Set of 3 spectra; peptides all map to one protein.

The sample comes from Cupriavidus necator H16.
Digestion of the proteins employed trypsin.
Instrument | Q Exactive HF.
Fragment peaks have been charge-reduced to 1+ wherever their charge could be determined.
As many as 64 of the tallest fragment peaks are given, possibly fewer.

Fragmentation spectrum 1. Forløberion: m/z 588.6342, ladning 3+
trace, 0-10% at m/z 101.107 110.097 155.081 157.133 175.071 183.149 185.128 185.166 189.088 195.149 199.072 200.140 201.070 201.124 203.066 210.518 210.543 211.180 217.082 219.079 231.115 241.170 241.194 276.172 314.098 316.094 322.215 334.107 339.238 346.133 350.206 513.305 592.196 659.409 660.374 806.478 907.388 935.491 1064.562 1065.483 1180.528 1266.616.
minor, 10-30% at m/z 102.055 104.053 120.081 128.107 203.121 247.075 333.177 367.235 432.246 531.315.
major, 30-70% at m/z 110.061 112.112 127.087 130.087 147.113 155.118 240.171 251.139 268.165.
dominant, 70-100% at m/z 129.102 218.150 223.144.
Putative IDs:
1) (+26.02)-QLVMDSEEFKVVDAK 85%
Fragment ions: 129.102: y1-18, 218.150: y2, 240.171: a2, 127.087: a1, 147.113: y1, 268.165: b2, 130.087: y1-17, 251.139: b2-17, 104.053: imm M, 203.121: int VM-28, 120.081: imm F, 333.177: y3, 247.075: int MD, 102.055: imm E, 367.235: b3, 432.246: y4, 531.315: y5, 200.140: y2-18, 217.082: int SE, 276.172: int FK, 231.115: int VM, 155.081: b1, 350.206: b3-17, 1266.616: y11, 659.409: y6, 339.238: a3, 334.107: int MDS, 203.066: int DS, 199.072: int SE-18, 201.124: y2-17, 101.107: imm K, 806.478: y7, 1064.562: y9, 316.094: int MDS-18, 175.071: int DS-28, 219.079: int MD-28, 189.088: int SE-28, 513.305: y5-18

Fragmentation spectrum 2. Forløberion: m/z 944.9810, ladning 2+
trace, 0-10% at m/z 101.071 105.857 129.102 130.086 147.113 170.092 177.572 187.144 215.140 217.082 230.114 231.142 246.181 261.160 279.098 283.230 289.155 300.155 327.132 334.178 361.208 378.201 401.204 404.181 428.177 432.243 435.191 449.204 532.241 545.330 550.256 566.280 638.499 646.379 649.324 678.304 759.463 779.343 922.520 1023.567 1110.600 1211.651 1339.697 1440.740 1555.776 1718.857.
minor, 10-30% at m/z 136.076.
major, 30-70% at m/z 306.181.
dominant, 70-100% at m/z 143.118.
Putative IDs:
1) (+57.02)-LYDTQTSTYITLADVK 85%
Fragment ions: 143.118: a1, 306.181: a2, 136.076: imm Y, 449.204: b3, 1211.651: y11, 246.181: y2, 646.379: y6, 334.178: b2, 1555.776: y14, 147.113: y1, 432.243: y4, 1110.600: y10, 545.330: y5, 361.208: y3, 130.086: y1-17, 230.114: int TQ, 532.241: b4-18, 217.082: int DT, 550.256: b4, 215.140: int IT, 922.520: y8, 401.204: int TLAD, 129.102: y1-18, 1440.740: y13, 1718.857: y15, 300.155: int LAD, 1023.567: y9, 759.463: y7, 678.304: b5, 101.071: imm Q, 187.144: int IT-28, 378.201: int TYI, 779.343: b6, 279.098: int YD, 1339.697: y12

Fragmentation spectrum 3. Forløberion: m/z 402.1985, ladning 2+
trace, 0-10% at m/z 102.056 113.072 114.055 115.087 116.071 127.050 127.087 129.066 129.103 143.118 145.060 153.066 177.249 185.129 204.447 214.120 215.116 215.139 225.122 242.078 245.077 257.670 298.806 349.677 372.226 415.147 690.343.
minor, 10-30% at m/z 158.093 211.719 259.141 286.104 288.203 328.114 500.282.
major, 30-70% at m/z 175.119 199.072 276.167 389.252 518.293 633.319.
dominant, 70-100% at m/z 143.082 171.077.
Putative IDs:
1) (+26.02)-SGDELTR 90%
Fragment ions: 171.077: b2, 143.082: a2, 518.293: y4, 175.119: y1, 389.252: y3, 276.167: y2, 633.319: y5, 286.104: b3, 259.141: y2-17, 500.282: y4-18, 158.093: y1-17, 245.077: int DE, 102.056: imm E, 153.066: b2-18, 690.343: y6, 114.055: b1, 415.147: b4, 215.139: int LT, 372.226: y3-17

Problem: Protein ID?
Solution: Polyhydroxyalkanoate synthesis repressor PhaR (phaR, Q0KBP6).

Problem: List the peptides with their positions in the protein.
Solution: LYDTQTSTYITLADVK (20-35), QLVMDSEEFKVVDAK (36-50), SGDELTR (51-57).

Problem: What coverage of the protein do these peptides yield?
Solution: Of 183 residues, they cover 38 (21%).